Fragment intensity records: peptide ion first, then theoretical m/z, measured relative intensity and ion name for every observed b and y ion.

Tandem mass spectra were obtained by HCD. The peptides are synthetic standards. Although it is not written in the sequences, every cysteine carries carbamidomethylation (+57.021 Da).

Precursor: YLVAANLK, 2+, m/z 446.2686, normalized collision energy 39
147.113/74.22 y_1
260.197/100.00 y_2
277.155/77.73 b_2
374.240/69.09 y_3
376.223/3.30 b_3
445.277/64.70 y_4
516.314/87.74 y_5
615.382/64.26 y_6
728.466/7.56 y_7

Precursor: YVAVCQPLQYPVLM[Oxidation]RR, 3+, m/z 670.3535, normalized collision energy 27
175.119/7.47 y_1
263.139/26.32 b_2
334.176/15.70 b_3
433.245/1.27 b_4
475.766/1.65 y_7(2+)
539.795/1.23 y_8(2+)
596.337/1.44 y_9(2+)
644.863/29.25 y_10(2+)
708.893/10.46 y_11(2+)
788.908/51.37 y_12(2+)
838.442/32.40 y_13(2+)
873.961/100.00 y_14(2+)
923.495/4.18 y_15(2+)

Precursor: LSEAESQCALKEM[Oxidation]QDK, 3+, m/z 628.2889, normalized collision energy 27
147.113/2.25 y_1
201.123/22.44 b_2
262.140/2.16 y_2
330.166/3.19 b_3
397.689/0.65 y_6(2+)
401.203/3.73 b_4
454.231/1.06 y_7(2+)
489.750/1.93 y_8(2+)
530.246/0.57 b_5
537.234/2.88 y_4
569.765/6.92 y_9(2+)
633.794/3.86 y_10(2+)
666.276/4.72 y_5
677.310/33.81 y_11(2+)
741.832/33.20 y_12(2+)
777.350/66.65 y_13(2+)
794.371/4.21 y_6
841.872/84.62 y_14(2+)
885.388/100.00 y_15(2+)
907.455/3.06 y_7
976.404/0.84 b_9
978.492/3.05 y_8
1138.523/3.45 y_9
1266.582/0.82 y_10

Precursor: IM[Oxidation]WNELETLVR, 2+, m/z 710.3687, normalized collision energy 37
175.119/31.20 y_1
261.127/38.35 b_2
274.187/8.64 y_2
387.271/9.38 y_3
447.206/2.07 b_3
488.319/34.50 y_4
561.249/0.83 b_4
617.362/29.22 y_5
690.292/1.68 b_5
730.446/41.19 y_6
803.376/0.38 b_6
859.488/30.93 y_7
973.531/56.15 y_8
1159.611/100.00 y_9
1306.646/0.66 y_10

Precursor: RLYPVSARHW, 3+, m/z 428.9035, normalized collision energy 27
205.097/5.48 y_1
217.132/0.95 b_3(2+)
265.658/8.04 b_4(2+)
270.192/5.21 b_2
285.151/1.13 y_4(2+)
328.667/7.28 y_5(2+)
342.156/2.88 y_2
358.708/0.57 b_6(2+)
426.727/4.62 y_7(2+)
433.256/100.00 b_3
472.277/13.67 b_8(2+)
498.257/2.90 y_3
508.259/0.60 y_8(2+)
530.309/1.33 b_4
540.807/21.17 b_9(2+)
569.294/10.40 y_4
629.377/7.40 b_5
656.326/75.73 y_5
716.409/1.21 b_6
755.395/7.97 y_6
787.446/0.58 b_7
852.448/2.24 y_7
943.547/1.14 b_8

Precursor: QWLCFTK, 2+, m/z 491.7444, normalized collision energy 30
147.113/26.78 y_1
248.160/34.67 y_2
278.133/2.11 y_4(2+)
315.145/3.61 b_2
334.675/10.37 y_5(2+)
395.229/39.84 y_3
428.229/5.47 b_3
555.260/100.00 y_4
668.344/86.08 y_5
836.376/5.16 b_6
854.423/10.57 y_6

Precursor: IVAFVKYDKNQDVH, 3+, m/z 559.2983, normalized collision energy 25
156.077/20.40 y_1
213.160/40.72 b_2
255.145/17.69 y_2
284.197/7.52 b_3
306.640/1.02 y_5(2+)
370.172/1.34 y_3
370.688/1.88 y_6(2+)
428.201/0.28 y_7(2+)
431.265/1.61 b_4
498.231/0.89 y_4
509.733/1.66 y_8(2+)
530.334/0.61 b_5
532.811/0.31 b_9(2+)
573.781/6.82 y_9(2+)
589.832/0.40 b_10(2+)
612.274/2.27 y_5
623.315/7.43 y_10(2+)
653.861/0.24 b_11(2+)
658.429/0.12 b_6
696.849/13.22 y_11(2+)
711.375/8.11 b_12(2+)
732.367/100.00 y_12(2+)
740.369/1.25 y_6
760.909/0.88 b_13(2+)
781.902/17.40 y_13(2+)
821.492/0.11 b_7
855.396/1.13 y_7
936.519/0.44 b_8
1018.459/2.39 y_8
1064.614/0.26 b_9
1146.554/0.92 y_9
1245.622/0.23 y_10

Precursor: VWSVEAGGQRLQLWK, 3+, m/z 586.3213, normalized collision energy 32
147.113/9.10 y_1
286.155/18.04 b_2
333.192/15.94 y_2
373.187/2.22 b_3
446.276/4.82 y_3
514.804/1.12 y_8(2+)
543.314/4.71 y_9(2+)
574.335/1.24 y_4
578.833/17.02 y_10(2+)
643.354/23.41 y_11(2+)
687.419/1.13 y_5
692.888/17.35 y_12(2+)
736.404/100.00 y_13(2+)
829.444/18.96 y_14(2+)
843.520/1.07 y_6
1028.600/2.81 y_8
1085.621/7.08 y_9
1156.659/6.07 y_10
1285.701/5.11 y_11